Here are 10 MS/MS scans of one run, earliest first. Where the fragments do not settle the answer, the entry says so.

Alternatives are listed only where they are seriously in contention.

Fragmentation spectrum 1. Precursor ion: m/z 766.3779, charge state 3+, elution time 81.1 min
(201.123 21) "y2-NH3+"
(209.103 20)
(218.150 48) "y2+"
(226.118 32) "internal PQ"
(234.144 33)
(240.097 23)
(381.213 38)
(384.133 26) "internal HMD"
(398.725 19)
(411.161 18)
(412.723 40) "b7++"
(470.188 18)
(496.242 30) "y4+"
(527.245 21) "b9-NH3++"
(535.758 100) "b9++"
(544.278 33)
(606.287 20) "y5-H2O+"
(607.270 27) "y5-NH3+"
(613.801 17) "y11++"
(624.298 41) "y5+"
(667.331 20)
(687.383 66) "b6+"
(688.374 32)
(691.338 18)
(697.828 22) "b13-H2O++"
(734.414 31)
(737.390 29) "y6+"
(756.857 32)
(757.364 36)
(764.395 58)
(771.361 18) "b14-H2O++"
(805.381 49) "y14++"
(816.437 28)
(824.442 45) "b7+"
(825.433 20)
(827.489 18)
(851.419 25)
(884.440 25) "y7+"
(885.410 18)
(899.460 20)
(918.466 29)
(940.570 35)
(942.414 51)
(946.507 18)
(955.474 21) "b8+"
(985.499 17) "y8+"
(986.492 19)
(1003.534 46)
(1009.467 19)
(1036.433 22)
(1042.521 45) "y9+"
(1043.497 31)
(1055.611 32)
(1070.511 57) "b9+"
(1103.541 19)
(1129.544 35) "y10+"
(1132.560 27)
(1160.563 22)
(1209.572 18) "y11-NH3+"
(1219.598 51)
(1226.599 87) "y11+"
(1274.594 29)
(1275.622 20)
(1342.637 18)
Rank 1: KGPQLYHMDPSGTFIQYDAK selected as M+1
Posterior probability: 0.98
Alternatives: -
Explained intensity: 48%
Bonds covered: 12 of 19
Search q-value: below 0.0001
Taxon: Mytilus edulis
Precursor neutral mass: 2296.112 Da (M+1 peak)

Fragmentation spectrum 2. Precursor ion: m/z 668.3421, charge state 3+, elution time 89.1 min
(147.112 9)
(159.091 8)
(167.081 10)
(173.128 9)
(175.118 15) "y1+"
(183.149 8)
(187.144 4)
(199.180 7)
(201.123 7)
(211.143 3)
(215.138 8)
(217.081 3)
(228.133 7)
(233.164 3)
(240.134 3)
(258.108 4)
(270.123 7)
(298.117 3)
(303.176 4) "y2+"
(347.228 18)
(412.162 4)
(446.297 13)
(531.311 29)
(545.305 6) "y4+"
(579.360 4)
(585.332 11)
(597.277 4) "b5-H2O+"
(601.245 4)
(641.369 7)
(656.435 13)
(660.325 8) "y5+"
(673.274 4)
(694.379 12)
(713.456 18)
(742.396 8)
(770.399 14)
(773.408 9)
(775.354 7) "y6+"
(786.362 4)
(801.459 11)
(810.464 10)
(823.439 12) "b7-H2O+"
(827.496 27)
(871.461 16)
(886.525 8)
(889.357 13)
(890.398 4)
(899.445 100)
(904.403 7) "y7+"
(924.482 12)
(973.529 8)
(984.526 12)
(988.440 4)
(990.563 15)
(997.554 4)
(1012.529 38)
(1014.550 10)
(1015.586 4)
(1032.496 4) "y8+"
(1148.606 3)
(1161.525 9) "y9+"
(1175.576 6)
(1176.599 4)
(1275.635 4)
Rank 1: QMQLNILEKEDDLEQR selected as M+1
Posterior probability: 0.90
Alternatives: -
Explained intensity: 11%
Bonds covered: 8 of 15
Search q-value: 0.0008
Taxon: Mytilus edulis
Precursor neutral mass: 2002.004 Da (M+1 peak)

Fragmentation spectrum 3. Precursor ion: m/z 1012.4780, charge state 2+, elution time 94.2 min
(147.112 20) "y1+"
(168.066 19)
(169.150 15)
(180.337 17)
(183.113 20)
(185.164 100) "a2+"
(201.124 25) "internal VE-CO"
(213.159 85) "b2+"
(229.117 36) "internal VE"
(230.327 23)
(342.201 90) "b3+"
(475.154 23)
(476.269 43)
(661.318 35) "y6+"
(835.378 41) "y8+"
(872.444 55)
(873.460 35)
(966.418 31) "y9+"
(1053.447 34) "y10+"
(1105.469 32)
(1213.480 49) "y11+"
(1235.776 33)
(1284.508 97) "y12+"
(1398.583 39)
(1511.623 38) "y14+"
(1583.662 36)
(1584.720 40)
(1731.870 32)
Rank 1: LVEVANLAC(cam)SMSSNEDGVK selected as M+1
Posterior probability: 0.90
Alternatives: LVEVAN(deam)LAC(cam)SMSSNEDGVK [0.05]
A deamidated peptide is hard to tell from a heavier isotope of the unmodified one.
Explained intensity: 60%
Bonds covered: 10 of 18
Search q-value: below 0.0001
Taxon: Mytilus edulis
Precursor neutral mass: 2022.941 Da (M+1 peak)

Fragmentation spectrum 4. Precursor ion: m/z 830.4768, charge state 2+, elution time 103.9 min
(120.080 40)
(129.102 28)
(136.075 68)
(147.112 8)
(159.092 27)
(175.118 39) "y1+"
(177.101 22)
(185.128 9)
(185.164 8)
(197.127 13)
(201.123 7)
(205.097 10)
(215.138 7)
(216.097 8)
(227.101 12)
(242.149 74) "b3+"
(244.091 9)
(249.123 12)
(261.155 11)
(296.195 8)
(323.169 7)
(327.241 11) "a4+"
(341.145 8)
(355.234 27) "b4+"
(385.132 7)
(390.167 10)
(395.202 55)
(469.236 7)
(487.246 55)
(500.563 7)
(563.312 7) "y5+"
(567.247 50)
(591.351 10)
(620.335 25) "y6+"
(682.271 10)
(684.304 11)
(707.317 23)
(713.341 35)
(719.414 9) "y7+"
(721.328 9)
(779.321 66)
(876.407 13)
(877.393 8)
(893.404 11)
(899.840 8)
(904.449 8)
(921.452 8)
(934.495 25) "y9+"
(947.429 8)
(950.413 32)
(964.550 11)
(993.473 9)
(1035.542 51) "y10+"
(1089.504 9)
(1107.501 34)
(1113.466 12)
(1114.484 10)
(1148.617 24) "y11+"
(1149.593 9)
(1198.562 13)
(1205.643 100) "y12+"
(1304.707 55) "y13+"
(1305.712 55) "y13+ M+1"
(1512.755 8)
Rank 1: GALIVGITNTVGSTISR selected as M+1
Posterior probability: 0.99
Alternatives: -
Explained intensity: 36%
Bonds covered: 10 of 16
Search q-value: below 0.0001
Taxon: Mytilus edulis
Precursor neutral mass: 1658.939 Da (M+1 peak)

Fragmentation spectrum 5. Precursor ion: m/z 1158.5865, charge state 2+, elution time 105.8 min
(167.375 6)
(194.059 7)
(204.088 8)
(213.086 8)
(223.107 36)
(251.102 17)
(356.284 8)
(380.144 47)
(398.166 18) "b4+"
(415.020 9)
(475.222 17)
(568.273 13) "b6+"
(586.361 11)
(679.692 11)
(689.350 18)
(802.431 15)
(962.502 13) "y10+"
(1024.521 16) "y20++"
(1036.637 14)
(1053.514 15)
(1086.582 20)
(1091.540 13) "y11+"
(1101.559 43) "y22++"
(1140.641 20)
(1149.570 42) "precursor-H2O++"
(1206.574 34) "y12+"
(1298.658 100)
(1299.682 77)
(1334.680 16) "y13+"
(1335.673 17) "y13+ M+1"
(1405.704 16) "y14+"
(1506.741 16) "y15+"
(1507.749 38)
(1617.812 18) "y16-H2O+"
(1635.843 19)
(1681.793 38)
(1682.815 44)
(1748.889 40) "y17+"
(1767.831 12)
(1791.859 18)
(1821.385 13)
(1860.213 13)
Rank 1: NPGEGIIQ(deam)TAKDEGAAMIVTGSR
Posterior probability: 0.80
Alternatives: NPGEGIIQTAKDEGAAMIVTGSR selected as M+1 [0.10]
A deamidated peptide is hard to tell from a heavier isotope of the unmodified one.
Taxon: Mytilus edulis
Precursor neutral mass: 2315.158 Da

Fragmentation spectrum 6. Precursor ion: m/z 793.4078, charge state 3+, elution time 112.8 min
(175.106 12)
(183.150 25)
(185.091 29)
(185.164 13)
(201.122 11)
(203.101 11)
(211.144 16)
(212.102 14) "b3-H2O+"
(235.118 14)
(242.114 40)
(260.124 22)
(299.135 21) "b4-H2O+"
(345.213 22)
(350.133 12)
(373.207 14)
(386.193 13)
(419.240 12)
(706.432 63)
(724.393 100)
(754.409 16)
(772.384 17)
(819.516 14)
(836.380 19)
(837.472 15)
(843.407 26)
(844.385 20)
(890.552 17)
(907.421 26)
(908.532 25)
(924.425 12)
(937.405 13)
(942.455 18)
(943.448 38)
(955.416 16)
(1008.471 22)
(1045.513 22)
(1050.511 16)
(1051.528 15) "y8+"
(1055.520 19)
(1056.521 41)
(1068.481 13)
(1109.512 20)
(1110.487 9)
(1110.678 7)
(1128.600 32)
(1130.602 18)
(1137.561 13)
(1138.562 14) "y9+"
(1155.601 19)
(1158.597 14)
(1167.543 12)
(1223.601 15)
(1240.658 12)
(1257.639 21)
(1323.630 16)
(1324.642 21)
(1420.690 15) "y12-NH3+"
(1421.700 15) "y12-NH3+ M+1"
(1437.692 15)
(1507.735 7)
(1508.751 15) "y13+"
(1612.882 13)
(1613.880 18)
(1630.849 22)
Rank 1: ASASVGPISVAIDASHQ(deam)SFQLYK selected as M+1
Posterior probability: 0.30
Alternatives: ASASVGPISVAIDASHQSFQ(deam)LYK selected as M+1 [0.20]; ASASVGPISVAIDASHQSFQLYK selected as M+2 [0.10]; none of these [0.40]
A deamidated peptide is hard to tell from a heavier isotope of the unmodified one.
Precursor neutral mass: 2377.202 Da (M+1 peak)

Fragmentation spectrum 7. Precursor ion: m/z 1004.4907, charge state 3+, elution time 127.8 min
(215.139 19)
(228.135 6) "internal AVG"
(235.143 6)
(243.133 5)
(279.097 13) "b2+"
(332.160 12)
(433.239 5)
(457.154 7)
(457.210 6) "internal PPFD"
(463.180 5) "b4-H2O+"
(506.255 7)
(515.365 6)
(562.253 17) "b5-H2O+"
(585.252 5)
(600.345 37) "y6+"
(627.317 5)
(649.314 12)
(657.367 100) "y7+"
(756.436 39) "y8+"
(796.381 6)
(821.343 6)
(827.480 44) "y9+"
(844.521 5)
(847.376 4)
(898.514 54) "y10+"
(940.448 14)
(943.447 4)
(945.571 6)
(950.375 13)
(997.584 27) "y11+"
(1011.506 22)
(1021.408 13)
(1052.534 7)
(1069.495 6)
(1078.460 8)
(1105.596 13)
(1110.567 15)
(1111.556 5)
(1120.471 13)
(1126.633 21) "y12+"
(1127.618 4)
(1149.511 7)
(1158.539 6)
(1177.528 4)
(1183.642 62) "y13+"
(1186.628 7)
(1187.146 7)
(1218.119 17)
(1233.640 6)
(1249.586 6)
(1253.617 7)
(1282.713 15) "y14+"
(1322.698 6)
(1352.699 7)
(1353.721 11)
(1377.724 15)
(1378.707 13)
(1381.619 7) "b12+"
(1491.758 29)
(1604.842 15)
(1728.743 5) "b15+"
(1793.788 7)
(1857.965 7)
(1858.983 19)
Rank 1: YDTTVKPPFDC(cam)GFEAVGEVAAVGPGASLR selected as M+1
Posterior probability: 0.90
Alternatives: -
Explained intensity: 51%
Bonds covered: 11 of 28
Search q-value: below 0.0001
Taxon: Mytilus edulis
Precursor neutral mass: 3010.450 Da (M+1 peak)

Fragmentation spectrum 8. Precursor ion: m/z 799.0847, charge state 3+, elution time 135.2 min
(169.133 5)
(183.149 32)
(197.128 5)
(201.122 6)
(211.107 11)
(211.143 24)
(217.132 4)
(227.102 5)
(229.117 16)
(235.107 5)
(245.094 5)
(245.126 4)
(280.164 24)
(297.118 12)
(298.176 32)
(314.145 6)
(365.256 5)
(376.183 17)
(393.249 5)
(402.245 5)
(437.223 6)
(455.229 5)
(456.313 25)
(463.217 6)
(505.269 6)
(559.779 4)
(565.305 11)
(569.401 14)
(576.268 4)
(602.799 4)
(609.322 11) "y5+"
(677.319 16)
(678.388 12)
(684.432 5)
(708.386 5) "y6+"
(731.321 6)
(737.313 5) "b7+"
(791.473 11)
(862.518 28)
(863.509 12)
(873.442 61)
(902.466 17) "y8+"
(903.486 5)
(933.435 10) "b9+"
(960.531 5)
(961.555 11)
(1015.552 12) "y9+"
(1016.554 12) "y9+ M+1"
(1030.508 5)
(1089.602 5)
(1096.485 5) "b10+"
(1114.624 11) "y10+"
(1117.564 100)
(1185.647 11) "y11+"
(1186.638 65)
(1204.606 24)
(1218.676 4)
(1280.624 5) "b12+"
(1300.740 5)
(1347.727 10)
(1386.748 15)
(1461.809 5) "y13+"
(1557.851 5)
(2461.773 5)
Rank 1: YKGEN(deam)GSPVYLAVLGHVFDVTK selected as M+1
Posterior probability: 0.90
Alternatives: -
Explained intensity: 13%
Bonds covered: 9 of 21
Taxon: Mytilus edulis
Precursor neutral mass: 2394.232 Da (M+1 peak)

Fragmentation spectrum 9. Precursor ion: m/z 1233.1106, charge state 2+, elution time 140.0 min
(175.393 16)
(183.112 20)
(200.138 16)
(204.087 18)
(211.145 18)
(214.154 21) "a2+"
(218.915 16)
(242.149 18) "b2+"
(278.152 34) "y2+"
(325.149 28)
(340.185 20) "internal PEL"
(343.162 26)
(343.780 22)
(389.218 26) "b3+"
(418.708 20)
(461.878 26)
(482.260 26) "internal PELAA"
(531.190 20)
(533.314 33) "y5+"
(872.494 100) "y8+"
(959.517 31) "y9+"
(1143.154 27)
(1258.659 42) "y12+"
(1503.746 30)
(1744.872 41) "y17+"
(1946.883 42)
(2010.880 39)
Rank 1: QLFALM(ox)GNADEGELSPELAAIMK selected as M+1
Posterior probability: 0.90
Alternatives: -
Explained intensity: 50%
Bonds covered: 8 of 22
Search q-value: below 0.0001
Taxon: Mytilus edulis
Precursor neutral mass: 2464.207 Da (M+1 peak)

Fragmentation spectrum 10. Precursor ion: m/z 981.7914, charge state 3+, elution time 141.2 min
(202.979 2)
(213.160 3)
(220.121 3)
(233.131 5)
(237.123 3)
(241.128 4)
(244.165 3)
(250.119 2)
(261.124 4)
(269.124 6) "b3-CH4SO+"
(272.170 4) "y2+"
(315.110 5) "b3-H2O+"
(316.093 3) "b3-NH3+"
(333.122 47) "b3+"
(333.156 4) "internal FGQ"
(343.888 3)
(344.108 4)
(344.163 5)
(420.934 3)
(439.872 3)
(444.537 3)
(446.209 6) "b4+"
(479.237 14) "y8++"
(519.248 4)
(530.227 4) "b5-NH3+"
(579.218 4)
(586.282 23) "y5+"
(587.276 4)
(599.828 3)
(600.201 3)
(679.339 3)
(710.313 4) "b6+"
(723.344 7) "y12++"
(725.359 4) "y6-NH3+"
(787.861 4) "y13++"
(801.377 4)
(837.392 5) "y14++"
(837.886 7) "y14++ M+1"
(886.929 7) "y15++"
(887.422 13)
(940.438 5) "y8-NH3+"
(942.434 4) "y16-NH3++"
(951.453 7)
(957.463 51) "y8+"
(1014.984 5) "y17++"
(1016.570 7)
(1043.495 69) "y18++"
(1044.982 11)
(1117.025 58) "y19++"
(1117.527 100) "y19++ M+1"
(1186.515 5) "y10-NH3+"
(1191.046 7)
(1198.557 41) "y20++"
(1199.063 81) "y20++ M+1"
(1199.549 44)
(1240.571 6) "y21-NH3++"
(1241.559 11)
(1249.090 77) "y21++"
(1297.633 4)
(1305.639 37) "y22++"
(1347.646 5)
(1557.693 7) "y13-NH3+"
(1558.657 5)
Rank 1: NAM(ox)ITYFGQQVVEEIMDSQRPGC(cam)PR selected as M+1
Posterior probability: 0.99
Alternatives: -
Explained intensity: 79%
Bonds covered: 13 of 24
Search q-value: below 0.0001
Taxon: Mytilus edulis
Precursor neutral mass: 2942.352 Da (M+1 peak)

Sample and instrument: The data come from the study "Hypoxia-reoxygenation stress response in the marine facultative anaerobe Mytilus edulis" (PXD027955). This sample is of Mytilus edulis origin. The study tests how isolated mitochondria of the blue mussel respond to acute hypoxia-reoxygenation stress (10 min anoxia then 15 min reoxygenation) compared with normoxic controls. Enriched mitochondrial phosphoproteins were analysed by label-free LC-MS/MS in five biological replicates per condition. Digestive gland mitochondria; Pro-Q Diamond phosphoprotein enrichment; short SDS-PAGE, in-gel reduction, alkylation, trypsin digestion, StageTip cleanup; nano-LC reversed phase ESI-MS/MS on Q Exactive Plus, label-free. Sample conditions: material: digestive gland mitochondria; extract: phosphoprotein enrichment; treatment: hypoxia-reoxygenation (10 min anoxia, 15 min reoxygenation). Proteins were subjected to digestion with trypsin.